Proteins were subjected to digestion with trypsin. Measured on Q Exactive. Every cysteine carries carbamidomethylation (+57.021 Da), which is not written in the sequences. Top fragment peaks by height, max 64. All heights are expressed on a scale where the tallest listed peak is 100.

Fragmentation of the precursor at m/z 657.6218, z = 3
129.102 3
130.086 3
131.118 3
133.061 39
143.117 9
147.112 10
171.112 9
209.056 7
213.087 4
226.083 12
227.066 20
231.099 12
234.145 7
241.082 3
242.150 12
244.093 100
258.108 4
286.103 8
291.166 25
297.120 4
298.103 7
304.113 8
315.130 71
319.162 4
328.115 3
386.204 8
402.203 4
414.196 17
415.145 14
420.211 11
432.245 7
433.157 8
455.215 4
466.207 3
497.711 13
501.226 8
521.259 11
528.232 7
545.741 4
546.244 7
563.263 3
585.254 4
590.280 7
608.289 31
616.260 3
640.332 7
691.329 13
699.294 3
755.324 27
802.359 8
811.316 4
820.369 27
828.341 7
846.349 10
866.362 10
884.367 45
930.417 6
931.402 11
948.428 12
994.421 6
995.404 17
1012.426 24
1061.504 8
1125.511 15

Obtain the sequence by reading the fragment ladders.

In neutral form, the 3+ precursor at m/z 657.6218 has a mass of 1969.844 Da.

In the y series, reading runs from the C-terminus and begins at water plus a proton (19.018):
y1 147.112: +128.094 = K
y2 234.145: +87.033 = S
y3 291.166: +57.021 = G
y4 420.211: +129.045 = E
y5 521.259: +101.048 = T
y6 608.289: +87.030 = S
y7 755.324: +147.035 = M(+15.99)
y8 884.367: +129.043 = E
y9 1012.426: +128.059 = Q
y10 1125.511: +113.085 = L/I
Gap from the last y ion to MH+: 845.34 = an unassigned stretch

In the b series, reading runs from the N-terminus and begins at a proton (1.007):
b2 244.093: +243.086 = a gap consistent with D + Q, or E + N, or G + W
b3 315.130: +71.037 = A
b4 414.196: +99.066 = V
b5 501.226: +87.030 = S
b6 616.260: +115.034 = D
b8 846.349: +230.089 = a gap consistent with E + T, or M + V

Sequence with mass gaps: <gap 243.086>AVSD<gap 230.089>LQEM(ox)STEGSK. L is written for L/I.

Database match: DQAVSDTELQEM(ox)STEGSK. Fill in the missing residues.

243.086: DQ, 243.086 by calculation
230.089: TE, 230.090 by calculation
Its calculated mass is 1969.842 Da, and the precursor gives 1969.844.

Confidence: very high, 99%
What each peak is: 244.093 b2; 315.130 b3; 884.367 y8; 608.289 y6; 755.324 y7; 820.369 y8-CH4SO; 291.166 y3; 1012.426 y9; 227.066 b2-NH3; 414.196 b4; 995.404 y9-NH3; 1125.511 y10; 497.711 y9-H2O^2+; 691.329 y7-CH4SO; 226.083 b2-H2O; 242.150 internal LQ; 948.428 y9-CH4SO; 231.099 internal TE; 420.211 y4; 521.259 y5; 846.349 b8; 866.362 y8-H2O; 147.112 y1; 143.117 internal AV-CO; 171.112 internal AV; 304.113 internal SDT; 433.157 internal SDTE; 386.204 a4; 286.103 internal SDT-H2O; 501.226 b5; 1061.504 y10-CH4SO; 590.280 y6-H2O; 298.103 b3-NH3; 234.145 y2; 828.341 b8-H2O; 994.421 y9-H2O; 258.108 internal QE; 297.120 b3-H2O; 213.087 internal TE-H2O; 402.203 y4-H2O; 699.294 b7-H2O; 616.260 b6; 130.086 y1-NH3; 563.263 y10^2+; 129.102 y1-H2O